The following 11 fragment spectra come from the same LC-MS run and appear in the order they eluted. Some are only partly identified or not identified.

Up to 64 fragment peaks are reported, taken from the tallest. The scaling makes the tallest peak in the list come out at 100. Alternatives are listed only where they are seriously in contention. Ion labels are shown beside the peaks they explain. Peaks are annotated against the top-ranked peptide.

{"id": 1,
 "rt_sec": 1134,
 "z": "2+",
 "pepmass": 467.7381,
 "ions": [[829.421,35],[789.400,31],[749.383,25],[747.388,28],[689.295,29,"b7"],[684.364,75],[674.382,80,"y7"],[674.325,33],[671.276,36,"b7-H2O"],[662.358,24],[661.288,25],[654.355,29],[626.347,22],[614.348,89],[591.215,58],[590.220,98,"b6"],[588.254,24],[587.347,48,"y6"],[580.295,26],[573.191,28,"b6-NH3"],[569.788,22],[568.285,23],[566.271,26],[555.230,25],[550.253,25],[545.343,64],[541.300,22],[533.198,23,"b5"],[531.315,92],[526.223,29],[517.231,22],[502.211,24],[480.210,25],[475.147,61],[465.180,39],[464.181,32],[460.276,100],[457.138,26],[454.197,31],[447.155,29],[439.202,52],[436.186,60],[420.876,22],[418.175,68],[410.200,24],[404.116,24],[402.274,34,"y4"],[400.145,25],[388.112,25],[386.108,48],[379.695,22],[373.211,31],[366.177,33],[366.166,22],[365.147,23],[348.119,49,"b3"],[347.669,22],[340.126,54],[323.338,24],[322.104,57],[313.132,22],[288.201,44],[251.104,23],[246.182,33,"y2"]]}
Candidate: D[Dehydrated]YSGQGVVK
Confidence: 85%
Other contenders: none in contention
Calculated mass: 933.4556 Da
Protein's organism: Homo sapiens

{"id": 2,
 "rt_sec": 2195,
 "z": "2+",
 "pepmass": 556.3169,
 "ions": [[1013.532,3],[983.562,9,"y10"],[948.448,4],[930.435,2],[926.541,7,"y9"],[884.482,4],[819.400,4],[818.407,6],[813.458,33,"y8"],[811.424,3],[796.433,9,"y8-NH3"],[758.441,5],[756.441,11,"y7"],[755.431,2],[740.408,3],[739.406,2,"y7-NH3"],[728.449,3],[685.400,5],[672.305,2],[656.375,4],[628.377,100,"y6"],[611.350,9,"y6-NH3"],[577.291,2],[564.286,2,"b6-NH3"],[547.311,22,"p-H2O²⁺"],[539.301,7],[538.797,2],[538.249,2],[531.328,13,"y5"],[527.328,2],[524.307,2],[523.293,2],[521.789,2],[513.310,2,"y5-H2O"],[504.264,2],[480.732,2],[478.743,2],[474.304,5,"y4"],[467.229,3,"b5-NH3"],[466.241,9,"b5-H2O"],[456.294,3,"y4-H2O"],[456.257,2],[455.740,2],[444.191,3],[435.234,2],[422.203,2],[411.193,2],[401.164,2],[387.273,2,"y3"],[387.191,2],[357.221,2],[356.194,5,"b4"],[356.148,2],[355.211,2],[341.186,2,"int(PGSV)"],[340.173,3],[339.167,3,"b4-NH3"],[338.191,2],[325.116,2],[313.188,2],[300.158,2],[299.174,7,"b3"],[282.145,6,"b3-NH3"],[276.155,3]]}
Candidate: QGLGQPGSVLR
Confidence: 99%
Other contenders: none in contention
Calculated mass: 1110.6146 Da
Protein's organism: Homo sapiens
Peptide ends: one end was not made by the enzyme

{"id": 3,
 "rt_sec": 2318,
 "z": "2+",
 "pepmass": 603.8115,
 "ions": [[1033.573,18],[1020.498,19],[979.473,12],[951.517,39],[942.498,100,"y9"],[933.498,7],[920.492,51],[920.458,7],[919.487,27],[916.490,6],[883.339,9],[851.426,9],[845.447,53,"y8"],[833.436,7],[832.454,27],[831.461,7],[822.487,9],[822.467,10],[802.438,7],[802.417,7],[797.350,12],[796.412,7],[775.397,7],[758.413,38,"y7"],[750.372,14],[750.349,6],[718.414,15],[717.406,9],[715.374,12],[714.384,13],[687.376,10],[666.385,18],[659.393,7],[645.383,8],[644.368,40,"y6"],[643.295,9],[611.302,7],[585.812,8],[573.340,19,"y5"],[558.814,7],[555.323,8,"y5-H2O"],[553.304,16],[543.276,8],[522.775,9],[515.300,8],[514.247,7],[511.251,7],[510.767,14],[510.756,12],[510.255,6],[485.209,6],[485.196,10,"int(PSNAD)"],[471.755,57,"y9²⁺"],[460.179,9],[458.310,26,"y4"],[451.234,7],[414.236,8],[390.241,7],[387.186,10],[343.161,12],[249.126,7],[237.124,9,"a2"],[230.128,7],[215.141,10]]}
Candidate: YTPSNADIGLR
Confidence: 99%
Other contenders: none in contention
Calculated mass: 1205.6041 Da
Protein's organism: Homo sapiens
Peptide ends: one end was not made by the enzyme

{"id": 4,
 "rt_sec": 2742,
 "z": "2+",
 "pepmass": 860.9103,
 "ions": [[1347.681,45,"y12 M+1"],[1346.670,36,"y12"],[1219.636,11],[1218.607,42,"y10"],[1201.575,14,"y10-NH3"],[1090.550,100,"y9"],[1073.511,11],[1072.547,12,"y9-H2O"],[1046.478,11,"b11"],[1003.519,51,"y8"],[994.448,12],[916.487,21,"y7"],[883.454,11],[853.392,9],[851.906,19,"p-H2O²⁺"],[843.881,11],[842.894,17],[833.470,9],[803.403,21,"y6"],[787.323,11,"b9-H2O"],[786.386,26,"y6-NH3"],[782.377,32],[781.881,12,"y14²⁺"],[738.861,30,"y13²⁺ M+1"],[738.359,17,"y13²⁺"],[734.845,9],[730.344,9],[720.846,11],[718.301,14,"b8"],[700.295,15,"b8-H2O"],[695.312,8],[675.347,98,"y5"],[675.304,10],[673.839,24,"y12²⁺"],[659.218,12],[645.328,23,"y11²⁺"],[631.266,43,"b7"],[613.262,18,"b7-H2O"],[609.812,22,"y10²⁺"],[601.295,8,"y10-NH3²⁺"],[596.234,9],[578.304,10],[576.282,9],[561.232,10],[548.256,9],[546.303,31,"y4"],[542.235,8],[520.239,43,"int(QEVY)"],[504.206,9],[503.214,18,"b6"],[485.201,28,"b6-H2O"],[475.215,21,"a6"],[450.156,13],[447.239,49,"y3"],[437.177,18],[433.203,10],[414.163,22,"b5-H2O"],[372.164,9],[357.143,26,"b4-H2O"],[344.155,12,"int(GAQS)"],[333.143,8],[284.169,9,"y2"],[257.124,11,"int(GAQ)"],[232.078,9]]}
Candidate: SASEGAQSSLQEVYHK
Confidence: 99%
Other contenders: none in contention
Calculated mass: 1719.8064 Da
Protein's organism: Homo sapiens
Peptide ends: one end was not made by the enzyme

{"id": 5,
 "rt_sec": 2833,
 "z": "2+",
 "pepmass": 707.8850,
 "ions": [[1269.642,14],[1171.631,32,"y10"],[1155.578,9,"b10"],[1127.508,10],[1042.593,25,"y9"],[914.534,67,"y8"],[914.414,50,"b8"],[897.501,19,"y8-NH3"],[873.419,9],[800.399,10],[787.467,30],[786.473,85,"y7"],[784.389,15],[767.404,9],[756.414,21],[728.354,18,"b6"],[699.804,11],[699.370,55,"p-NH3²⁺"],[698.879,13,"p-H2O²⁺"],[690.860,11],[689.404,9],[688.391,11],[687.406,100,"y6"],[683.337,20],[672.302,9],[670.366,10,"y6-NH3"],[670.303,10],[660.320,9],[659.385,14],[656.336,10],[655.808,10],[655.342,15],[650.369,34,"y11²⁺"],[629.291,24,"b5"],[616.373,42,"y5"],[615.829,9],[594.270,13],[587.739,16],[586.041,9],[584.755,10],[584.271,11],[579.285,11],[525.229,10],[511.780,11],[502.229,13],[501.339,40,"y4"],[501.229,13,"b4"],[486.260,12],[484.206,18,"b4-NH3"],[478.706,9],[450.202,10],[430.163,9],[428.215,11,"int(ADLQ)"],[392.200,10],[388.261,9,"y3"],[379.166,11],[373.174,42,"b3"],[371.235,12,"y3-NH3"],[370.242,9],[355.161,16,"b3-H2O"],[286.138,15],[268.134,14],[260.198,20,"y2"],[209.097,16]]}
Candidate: DKEQQVADLQLK
Confidence: 99%
Other contenders: none in contention
Calculated mass: 1413.7464 Da
Protein's organism: Homo sapiens
Peptide ends: one end was not made by the enzyme

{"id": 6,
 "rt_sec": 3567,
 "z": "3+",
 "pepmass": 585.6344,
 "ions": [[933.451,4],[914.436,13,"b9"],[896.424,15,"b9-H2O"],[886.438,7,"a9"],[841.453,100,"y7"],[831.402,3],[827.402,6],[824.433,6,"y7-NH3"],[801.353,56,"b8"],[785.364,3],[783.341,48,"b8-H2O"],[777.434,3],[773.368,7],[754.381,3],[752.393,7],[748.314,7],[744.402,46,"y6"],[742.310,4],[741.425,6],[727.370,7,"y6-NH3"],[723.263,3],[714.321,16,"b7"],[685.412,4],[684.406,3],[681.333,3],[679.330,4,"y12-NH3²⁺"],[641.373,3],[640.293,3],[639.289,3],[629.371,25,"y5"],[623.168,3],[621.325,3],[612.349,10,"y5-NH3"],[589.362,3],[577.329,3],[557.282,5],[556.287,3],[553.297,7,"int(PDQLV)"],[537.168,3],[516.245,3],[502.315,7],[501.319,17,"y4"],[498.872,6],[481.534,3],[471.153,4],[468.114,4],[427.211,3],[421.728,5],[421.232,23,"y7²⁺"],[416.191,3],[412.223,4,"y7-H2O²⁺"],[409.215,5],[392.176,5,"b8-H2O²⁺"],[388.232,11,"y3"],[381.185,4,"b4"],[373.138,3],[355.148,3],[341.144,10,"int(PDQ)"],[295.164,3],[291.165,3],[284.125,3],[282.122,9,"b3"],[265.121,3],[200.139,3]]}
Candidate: SGHVGFESLPDQLVNR
Confidence: 99%
Other contenders: none in contention
Calculated mass: 1753.8747 Da
Protein's organism: Homo sapiens
Peptide ends: one end was not made by the enzyme

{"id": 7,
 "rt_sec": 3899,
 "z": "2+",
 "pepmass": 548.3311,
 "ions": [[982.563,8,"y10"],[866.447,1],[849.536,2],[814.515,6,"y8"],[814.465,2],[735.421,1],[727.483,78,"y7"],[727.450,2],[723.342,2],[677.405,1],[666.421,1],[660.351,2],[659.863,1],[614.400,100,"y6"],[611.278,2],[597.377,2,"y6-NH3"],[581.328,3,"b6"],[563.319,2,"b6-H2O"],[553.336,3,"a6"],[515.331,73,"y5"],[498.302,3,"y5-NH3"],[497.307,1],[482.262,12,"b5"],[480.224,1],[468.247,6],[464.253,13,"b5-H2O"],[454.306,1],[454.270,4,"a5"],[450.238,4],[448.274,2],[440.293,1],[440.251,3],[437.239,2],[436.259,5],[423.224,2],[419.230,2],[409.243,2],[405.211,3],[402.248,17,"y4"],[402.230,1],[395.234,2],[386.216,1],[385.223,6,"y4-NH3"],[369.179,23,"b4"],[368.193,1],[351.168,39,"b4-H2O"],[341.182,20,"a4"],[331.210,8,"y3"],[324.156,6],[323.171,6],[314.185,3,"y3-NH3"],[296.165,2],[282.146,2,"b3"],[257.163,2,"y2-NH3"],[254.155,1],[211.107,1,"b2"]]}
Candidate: LD[Dehydrated]ASLVIAGVR
Confidence: 85%
Other contenders: none in contention
Calculated mass: 1094.6448 Da
Protein's organism: Homo sapiens

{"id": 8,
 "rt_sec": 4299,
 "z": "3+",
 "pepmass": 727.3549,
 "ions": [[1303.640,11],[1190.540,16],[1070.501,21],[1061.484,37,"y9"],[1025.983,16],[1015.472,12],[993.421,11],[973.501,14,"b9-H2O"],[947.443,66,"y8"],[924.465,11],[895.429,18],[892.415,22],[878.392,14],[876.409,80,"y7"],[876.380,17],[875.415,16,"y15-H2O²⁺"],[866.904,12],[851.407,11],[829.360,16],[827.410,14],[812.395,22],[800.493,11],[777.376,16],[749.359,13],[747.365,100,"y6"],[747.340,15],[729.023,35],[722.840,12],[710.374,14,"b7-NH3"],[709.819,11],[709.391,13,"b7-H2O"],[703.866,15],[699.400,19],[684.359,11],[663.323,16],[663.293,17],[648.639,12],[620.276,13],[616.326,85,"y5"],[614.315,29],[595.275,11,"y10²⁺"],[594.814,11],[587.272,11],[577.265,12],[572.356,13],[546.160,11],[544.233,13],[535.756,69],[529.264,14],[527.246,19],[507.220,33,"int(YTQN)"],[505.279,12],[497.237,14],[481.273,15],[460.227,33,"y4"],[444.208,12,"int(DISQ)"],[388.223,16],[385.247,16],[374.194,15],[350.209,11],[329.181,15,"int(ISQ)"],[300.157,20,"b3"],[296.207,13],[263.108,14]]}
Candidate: IADISQVYTQNAEMRPLGC[Propionamide]
Confidence: 90%
Other contenders: none in contention
Calculated mass: 2179.0402 Da
Protein's organism: Homo sapiens
Peptide ends: one end was not made by the enzyme

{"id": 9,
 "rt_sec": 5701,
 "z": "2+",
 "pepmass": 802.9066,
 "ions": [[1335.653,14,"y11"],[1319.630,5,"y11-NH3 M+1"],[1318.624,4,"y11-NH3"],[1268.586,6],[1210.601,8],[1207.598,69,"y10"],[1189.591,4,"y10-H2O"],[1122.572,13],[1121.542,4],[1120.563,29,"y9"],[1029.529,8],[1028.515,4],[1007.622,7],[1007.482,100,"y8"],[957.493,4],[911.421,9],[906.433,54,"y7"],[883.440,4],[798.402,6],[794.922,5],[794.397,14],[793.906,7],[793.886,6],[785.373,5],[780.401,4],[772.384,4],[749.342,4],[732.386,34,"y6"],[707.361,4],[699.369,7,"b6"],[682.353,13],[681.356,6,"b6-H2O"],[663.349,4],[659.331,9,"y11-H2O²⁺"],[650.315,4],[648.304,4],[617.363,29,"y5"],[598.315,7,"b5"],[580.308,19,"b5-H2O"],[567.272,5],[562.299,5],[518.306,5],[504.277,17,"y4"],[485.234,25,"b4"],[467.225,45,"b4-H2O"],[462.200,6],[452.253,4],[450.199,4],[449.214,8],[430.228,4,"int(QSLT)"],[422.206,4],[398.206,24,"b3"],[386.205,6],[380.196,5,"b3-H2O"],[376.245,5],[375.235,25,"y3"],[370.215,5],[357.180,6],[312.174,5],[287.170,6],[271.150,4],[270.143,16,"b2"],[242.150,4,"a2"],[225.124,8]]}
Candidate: [Formyl]-QLQSLTC[Propionamide]DLESLR
Confidence: 90%
Other contenders: none in contention
Calculated mass: 1603.7876 Da
Protein's organism: Homo sapiens

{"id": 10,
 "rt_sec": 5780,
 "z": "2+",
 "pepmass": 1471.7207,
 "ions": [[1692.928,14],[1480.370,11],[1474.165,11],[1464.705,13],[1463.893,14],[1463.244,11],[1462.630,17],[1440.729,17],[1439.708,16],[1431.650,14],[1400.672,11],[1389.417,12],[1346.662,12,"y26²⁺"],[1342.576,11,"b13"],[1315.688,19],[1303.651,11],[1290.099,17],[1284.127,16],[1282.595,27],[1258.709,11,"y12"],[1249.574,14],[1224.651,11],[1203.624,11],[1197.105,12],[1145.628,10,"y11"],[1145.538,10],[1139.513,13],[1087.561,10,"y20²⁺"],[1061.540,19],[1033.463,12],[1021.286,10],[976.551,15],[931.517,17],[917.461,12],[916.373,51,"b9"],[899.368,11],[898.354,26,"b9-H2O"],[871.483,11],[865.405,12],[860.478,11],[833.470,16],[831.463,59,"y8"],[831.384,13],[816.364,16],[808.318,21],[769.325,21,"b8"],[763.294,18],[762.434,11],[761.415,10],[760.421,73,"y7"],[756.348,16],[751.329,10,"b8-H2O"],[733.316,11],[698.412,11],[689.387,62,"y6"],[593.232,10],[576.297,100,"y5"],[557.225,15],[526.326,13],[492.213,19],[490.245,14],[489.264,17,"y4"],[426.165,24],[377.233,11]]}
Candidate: YSSSSGSLM[Oxidation]PSLENLDLSQVAAISNDLK
Confidence: 90%
Other contenders: none in contention
Calculated mass: 2941.4226 Da
Protein's organism: Homo sapiens
Peptide ends: one end was not made by the enzyme

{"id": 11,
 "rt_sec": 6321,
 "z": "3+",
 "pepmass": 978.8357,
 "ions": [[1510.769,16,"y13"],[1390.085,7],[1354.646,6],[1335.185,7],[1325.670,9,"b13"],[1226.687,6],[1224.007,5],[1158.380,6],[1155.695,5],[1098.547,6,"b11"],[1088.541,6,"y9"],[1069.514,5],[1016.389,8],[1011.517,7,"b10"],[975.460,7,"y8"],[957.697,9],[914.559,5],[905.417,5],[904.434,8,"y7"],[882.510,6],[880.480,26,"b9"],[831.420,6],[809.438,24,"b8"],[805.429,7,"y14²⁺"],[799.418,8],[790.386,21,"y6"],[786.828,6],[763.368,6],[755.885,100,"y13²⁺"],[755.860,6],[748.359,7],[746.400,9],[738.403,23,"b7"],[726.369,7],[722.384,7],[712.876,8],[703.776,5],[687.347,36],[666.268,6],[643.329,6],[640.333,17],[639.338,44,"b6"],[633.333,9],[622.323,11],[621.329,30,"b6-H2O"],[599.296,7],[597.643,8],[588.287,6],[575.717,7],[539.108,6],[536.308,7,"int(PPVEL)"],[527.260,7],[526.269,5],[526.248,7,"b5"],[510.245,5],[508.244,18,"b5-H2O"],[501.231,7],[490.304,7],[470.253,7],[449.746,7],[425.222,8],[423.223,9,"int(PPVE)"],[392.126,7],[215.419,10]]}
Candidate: [Glu->pyro-Glu]-EAIETIVAAMSNLVPPVELANPENQFR
Confidence: 75%
Other contenders: none in contention

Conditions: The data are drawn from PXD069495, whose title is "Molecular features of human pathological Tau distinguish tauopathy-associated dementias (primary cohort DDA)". The sample material stems from Homo sapiens. The sample: material: cerebral cortex; clinical group: Alzheimer disease; extract: sarkosyl-insoluble fraction. Proteolysis was carried out with trypsin. The data come from timsTOF Pro.